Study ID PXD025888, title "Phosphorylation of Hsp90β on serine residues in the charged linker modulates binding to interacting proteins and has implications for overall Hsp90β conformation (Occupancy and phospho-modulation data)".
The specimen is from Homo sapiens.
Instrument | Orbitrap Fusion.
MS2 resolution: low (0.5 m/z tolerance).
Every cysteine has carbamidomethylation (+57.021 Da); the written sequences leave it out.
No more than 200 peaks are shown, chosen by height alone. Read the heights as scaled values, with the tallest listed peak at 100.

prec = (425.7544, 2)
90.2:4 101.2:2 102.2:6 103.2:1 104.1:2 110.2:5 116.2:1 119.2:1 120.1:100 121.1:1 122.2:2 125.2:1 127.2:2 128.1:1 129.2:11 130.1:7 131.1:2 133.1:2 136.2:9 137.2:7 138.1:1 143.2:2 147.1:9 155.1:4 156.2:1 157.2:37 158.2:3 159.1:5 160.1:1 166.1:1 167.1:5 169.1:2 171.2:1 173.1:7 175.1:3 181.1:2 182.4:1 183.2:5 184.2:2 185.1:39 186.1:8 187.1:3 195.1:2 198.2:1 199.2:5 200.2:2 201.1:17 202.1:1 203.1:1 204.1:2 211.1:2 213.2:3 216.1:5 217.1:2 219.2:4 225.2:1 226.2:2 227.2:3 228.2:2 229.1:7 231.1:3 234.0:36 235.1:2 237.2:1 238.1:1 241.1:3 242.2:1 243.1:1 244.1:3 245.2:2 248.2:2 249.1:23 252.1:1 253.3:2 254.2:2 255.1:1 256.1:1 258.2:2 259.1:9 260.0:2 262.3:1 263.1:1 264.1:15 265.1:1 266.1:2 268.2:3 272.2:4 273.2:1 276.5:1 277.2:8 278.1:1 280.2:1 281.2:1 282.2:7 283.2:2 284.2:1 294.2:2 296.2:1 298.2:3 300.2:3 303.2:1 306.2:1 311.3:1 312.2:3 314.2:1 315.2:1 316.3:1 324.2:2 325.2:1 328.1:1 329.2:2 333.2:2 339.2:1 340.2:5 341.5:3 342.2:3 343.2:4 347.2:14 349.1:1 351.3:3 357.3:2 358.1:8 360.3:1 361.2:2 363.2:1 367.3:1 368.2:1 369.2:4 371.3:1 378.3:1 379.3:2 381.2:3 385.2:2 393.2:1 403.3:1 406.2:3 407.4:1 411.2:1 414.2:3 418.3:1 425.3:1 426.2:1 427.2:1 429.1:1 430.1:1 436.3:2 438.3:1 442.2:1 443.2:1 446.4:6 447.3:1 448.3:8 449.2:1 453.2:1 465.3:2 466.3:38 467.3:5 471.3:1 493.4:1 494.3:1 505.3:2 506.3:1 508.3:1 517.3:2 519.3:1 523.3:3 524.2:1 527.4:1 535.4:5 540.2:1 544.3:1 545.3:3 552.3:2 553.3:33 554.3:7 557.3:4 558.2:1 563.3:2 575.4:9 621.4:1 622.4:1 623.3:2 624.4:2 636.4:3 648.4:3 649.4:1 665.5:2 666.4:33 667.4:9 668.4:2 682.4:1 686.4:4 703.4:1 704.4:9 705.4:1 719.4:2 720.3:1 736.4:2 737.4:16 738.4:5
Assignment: LALSPSPR(+10), 99%
Share of listed intensity explained: 34%; Bond coverage: 6 of 7; From protein: Integrator complex subunit 7 (INTS7, Q9NVH2); Taxon: Homo sapiens
Assignments: 185.1 -> y1 or b2, 466.3 -> y4, 157.2 -> a2, 234.0 -> y4++, 553.3 -> y5, 666.4 -> y6, 737.4 -> y7, 264.1 -> y2-H2O, 667.4 -> y6 isotope, 448.3 -> y4-H2O, 282.2 -> y2, 554.3 -> y5 isotope, 738.4 -> y7 isotope, 467.3 -> y4 isotope, 369.2 -> y3, 298.2 -> b3, 449.2 -> y4-H2O isotope